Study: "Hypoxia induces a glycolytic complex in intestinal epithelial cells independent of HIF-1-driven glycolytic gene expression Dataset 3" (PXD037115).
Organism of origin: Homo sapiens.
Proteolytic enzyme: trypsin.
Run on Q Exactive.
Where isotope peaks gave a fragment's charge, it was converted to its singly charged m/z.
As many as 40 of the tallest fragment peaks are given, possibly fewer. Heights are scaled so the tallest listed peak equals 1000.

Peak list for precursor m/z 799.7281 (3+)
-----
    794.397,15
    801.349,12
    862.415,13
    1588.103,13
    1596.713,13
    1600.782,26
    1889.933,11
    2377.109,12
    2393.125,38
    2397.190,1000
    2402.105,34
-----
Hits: no reliable match